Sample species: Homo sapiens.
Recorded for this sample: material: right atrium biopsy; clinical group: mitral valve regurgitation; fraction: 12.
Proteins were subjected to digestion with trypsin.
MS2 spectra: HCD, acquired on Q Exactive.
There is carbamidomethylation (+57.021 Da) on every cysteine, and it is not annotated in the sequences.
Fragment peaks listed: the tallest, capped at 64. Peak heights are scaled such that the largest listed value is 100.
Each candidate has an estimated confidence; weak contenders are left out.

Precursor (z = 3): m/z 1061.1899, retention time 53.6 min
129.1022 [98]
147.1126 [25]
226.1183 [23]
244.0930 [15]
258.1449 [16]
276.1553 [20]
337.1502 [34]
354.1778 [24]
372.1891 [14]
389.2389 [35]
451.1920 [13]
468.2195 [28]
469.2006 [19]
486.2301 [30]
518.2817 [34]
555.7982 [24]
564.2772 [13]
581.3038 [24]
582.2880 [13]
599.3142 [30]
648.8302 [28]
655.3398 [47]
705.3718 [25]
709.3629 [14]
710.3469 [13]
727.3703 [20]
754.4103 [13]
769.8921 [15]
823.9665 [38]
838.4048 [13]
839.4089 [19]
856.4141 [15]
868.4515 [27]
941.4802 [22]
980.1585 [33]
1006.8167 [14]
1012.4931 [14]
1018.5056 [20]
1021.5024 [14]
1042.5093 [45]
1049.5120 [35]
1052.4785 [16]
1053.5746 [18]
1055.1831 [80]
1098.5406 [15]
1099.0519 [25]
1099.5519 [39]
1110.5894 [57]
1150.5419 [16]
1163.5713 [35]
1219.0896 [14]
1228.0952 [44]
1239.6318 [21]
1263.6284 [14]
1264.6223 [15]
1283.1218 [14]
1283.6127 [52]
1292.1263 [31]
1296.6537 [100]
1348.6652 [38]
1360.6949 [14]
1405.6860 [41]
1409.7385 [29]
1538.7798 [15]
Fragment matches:
y12: 1296.6537
y1-H2O: 129.1022
prec-H2O+++: 1055.1831
y10: 1110.5894
y23-NH3++: 1283.6127
y5: 655.3398
y19++: 1042.5093
y22++: 1228.0952
y25++: 1405.6860
y20++ isotope: 1099.5519
y24++: 1348.6652
y3: 389.2389
y21++: 1163.5713
y4: 518.2817
y26+++: 980.1585
y23++: 1292.1263
b4: 486.2301
b5: 599.3142
y13: 1409.7385
b4-H2O: 468.2195
y12++: 648.8302
y7: 868.4515
y1: 147.1126
y20++: 1099.0519
y13++: 705.3718
y10++: 555.7982
b5-H2O: 581.3038
b3-H2O: 354.1778
y17++: 941.4802
y11: 1239.6318
y2: 276.1553
b6: 727.3703
b4-NH3: 469.2006
y9: 1053.5746
y2-H2O: 258.1449
b9: 1098.5406
y14++: 769.8921
y14: 1538.7798
b7: 856.4141
b2: 244.0930
b3: 372.1891
y22-H2O++: 1219.0896
y23-H2O++: 1283.1218
b6-H2O: 709.3629
b5-NH3: 582.2880
y6: 754.4103
b7-H2O: 838.4048
b6-NH3: 710.3469
Ranking:
1) ENKNLQEEISDLTEQ[Deamidated]LGEGGKNVHELEK (99%)
Modified residues: deamidation on Q15
Elemental formula: C133H217N37O53
Calculated monoisotopic mass: 3180.5422 Da
Mass error: +1.8 ppm
Share of listed intensity explained: 82%
Bonds covered: 22 of 27
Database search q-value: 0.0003
Organism: Homo sapiens
Neutral mass: 3180.548 Da